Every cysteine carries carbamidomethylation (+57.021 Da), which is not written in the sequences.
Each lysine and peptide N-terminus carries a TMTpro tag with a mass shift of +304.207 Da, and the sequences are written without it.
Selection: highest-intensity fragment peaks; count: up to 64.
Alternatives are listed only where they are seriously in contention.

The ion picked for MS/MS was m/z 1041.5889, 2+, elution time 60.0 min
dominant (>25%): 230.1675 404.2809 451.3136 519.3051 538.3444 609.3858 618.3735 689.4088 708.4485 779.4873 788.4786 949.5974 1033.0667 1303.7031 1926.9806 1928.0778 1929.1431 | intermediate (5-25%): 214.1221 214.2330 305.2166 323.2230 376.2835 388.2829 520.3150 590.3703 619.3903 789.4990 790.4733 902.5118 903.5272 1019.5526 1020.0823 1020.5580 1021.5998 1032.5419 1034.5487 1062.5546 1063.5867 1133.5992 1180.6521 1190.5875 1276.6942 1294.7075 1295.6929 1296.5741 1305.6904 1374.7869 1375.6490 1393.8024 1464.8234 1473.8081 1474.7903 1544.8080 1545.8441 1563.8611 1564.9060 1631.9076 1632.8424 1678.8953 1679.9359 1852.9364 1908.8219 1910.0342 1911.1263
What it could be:
- VDVAVNCAGIAVASK	confident, 99%
PTMs: only the fixed ones | Chemical formula: C78[13C]14H158N20[15N]4O27S | Calculated mass: 2081.1800 Da | Mass error: -8.0 ppm | Explained intensity: 57% | Backbone bonds with an ion: 14 of 14 | Observed mass: 2081.163 Da | Residues the ladder does not order: none
What each peak is: a1 376.2835, b1 404.2809, y1 451.3136, b2 519.3051, y2 538.3444, a3 590.3703, y3 609.3858, b3 618.3735, b4 689.4088, y4 708.4485, y5 779.4873, b5 788.4786, b6 902.5118, y7 949.5974, p-NH3^2 1033.0667, a7 1034.5487, b7 1062.5546, b8 1133.5992, y9 1180.6521, b9 1190.5875, y10-H2O 1276.6942, y10 1294.7075, b10 1303.7031, y11 1393.8024, y12 1464.8234, b12 1473.8081, b13 1544.8080, y13-H2O 1545.8441, y13 1563.8611, y14 1678.8953

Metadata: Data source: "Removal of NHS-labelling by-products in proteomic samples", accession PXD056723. Species listed for the study: Homo sapiens and Bos taurus. Sample details: strain: Expi293; material: cell line tryptic peptides; treatment: Tris quench. Peptides were produced with trypsin as the protease. Fragmentation by HCD; spectra measured on Orbitrap Ascend.